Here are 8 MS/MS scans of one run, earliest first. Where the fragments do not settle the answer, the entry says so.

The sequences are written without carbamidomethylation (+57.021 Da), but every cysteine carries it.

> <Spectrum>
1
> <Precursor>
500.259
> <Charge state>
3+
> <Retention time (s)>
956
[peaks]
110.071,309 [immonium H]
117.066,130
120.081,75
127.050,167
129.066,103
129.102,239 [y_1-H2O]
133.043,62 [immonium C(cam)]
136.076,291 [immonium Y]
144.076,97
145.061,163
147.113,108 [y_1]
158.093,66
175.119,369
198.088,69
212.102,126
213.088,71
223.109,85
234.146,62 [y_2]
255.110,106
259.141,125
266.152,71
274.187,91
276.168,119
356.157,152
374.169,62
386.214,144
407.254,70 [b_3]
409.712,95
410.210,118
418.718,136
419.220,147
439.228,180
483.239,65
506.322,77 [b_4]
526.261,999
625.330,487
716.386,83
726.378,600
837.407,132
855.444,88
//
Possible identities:
#1 RHLVLACHYDSK: probable
PTMs: only the fixed ones
Chemical formula: C65H103N21O18S
Protein match: Glutaminyl-peptide cyclotransferase (QPCT, Q16769)
Measured neutral mass: 1497.755 Da

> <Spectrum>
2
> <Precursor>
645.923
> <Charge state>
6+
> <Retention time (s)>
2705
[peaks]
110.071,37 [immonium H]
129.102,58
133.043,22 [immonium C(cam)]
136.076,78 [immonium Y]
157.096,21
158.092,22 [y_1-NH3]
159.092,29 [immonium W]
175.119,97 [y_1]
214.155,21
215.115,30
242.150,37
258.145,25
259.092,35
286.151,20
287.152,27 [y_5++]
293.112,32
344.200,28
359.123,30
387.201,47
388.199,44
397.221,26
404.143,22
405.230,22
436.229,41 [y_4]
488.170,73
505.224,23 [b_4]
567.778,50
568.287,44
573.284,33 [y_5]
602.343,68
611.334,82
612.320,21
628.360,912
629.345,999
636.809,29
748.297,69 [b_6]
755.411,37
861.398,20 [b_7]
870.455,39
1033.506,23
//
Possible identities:
#1 SRTCQDINECETTNECREDEM(ox)CWNYHGGFR: possible
Measured neutral mass: 3869.494 Da

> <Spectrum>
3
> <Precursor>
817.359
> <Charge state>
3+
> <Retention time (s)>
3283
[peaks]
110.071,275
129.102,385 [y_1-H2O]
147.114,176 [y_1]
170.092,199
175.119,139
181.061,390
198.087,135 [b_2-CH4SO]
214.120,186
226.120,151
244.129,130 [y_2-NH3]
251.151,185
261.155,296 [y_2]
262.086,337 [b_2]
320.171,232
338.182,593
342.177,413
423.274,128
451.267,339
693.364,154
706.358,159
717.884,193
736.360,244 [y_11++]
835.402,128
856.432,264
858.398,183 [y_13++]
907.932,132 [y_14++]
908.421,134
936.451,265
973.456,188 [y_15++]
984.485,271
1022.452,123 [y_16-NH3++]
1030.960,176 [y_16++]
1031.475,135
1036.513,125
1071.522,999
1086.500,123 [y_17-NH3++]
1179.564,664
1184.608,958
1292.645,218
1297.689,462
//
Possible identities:
#1 NM(ox)QDMVEDYRNKYEDEINK: probable
PTMs: oxidation on M2
Chemical formula: C101H156N28O39S2
Protein match: Keratin, type II cytoskeletal 1 (KRT1, P04264)
Measured neutral mass: 2449.055 Da
Probably co-isolated: VNQIGSVTESIQACK [z=2] - b_2 214.120, b_3 342.177, y_6 706.358, y_7 835.402, y_8 936.451, y_11 1179.564, y_12 1292.645

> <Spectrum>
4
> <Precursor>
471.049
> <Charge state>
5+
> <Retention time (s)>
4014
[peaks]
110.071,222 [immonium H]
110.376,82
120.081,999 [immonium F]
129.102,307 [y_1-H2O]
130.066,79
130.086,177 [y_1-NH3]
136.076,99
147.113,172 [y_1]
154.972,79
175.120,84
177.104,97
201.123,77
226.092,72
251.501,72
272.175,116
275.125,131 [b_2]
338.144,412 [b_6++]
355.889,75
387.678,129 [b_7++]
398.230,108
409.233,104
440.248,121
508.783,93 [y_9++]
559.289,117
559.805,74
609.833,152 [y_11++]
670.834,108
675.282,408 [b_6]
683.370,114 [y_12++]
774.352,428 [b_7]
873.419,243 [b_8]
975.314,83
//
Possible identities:
#1 HHLGDDVVLFTTDGAHKTFLK: probable
PTMs: none
Chemical formula: C107H163N29O31
Protein match: Beta-galactosidase (GLB1, P16278)
Measured neutral mass: 2350.209 Da

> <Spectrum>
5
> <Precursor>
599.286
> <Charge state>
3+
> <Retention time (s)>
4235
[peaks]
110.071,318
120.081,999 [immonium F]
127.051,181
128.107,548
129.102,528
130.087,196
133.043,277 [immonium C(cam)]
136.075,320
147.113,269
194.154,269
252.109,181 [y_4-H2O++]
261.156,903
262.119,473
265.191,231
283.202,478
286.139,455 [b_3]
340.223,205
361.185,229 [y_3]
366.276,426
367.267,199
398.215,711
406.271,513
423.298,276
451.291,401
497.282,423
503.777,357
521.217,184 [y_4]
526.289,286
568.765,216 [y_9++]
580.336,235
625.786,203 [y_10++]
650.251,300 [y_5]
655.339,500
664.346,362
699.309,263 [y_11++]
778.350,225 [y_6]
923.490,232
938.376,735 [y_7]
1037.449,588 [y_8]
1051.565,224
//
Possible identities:
#1 GDLLFNVVCKECEGR: confident
PTMs: only the fixed ones
Chemical formula: C75H122N22O25S2
Protein match: Ephrin type-B receptor 6 (EPHB6, O15197)
Measured neutral mass: 1794.836 Da

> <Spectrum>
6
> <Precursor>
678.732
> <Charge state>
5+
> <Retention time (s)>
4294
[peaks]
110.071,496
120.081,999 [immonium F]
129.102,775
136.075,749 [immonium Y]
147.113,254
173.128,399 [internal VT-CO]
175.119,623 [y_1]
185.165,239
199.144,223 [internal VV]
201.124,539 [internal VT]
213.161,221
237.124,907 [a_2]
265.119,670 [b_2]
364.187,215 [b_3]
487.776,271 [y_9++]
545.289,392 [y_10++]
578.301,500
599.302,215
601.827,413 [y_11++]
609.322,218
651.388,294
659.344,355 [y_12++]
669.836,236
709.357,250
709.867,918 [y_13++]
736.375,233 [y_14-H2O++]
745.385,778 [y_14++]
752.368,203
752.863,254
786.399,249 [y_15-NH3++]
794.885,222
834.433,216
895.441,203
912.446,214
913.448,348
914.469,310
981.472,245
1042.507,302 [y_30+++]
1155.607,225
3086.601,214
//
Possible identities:
#1 TYVVTGNM(ox)GSNDKVGDFVATDLDTGRPSTTVR: probable
PTMs: oxidation on M8
Chemical formula: C142H229N41O53S
Protein match: Desmoglein-1 (DSG1, Q02413)
Measured neutral mass: 3388.624 Da

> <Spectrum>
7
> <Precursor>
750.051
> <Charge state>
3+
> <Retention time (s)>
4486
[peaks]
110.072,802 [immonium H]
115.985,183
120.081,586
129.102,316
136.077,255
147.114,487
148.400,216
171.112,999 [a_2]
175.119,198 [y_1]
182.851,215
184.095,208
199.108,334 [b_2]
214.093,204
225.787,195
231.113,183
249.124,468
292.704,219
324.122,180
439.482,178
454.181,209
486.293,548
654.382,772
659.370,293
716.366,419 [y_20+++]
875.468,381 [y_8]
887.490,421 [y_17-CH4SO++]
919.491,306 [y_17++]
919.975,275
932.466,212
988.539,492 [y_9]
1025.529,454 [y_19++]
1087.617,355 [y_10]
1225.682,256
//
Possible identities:
#1 TPPDPVNGM(ox)VHVITDIQVGSR: probable
PTMs: oxidation on M9
Chemical formula: C96H158N28O32S
Protein match: Complement receptor type 1 (CR1, P17927)
Measured neutral mass: 2247.131 Da

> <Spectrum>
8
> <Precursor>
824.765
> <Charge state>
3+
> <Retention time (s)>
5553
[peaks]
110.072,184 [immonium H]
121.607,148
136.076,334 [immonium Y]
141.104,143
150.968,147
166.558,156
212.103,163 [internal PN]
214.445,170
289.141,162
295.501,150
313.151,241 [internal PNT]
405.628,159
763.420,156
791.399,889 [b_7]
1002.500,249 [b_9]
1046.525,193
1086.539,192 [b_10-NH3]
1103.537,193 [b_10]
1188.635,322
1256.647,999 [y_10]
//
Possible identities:
#1 ARETYGLPNTLPTAWHNLVYR: possible
Measured neutral mass: 2471.273 Da

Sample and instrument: Sample organism: Homo sapiens. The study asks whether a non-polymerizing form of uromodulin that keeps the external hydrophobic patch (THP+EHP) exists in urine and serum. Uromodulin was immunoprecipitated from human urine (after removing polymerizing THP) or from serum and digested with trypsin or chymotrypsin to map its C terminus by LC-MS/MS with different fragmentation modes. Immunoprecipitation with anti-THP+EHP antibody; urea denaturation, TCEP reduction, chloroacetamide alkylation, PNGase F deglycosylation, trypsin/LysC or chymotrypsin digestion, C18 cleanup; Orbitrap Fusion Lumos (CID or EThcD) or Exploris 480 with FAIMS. Sample details: material: urine; method: Orbitrap Exploris 480, FAIMS 3 compensation voltages, 180 min gradient. Protease: trypsin. Tandem mass spectra were obtained by HCD.